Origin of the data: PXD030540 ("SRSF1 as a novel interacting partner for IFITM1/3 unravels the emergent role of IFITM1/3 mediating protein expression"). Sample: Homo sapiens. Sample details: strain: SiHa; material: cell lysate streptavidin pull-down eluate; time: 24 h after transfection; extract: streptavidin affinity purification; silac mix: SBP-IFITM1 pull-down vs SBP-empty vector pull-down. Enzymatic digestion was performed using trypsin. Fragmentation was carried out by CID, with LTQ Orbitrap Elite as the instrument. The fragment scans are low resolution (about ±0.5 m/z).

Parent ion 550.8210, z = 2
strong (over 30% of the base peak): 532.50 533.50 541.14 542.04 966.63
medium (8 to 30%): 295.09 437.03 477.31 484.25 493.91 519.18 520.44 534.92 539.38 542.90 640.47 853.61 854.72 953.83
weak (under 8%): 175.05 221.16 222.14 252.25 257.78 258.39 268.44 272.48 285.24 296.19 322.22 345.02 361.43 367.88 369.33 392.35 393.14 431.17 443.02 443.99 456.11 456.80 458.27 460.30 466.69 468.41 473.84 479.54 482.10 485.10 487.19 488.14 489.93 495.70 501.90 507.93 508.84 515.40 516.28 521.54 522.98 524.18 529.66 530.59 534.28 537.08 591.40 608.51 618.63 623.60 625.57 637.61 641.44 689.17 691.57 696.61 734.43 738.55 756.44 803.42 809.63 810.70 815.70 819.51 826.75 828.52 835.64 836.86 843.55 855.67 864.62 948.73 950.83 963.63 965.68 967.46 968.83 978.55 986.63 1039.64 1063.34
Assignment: K[Label:13C(6)]LNVTEQEK[Label:13C(6)] [high, 99%]
Elemental formula: C34[13C]12H81N13O17
Precursor error: -0.1 ppm
Share of listed intensity explained: 32%
Bonds covered: 6 of 8
Fragment annotation: precursor-H2O^2 (542.04) | y8 (966.63) | y7 (853.61) | y5 (640.47) | y4 (539.38) | y8^2 (484.25) | y7 iso1 (854.72) | b7 (819.51) | y8 iso1 (967.46) | y5 iso1 (641.44) | b6 (691.57) | y3-H2O (392.35)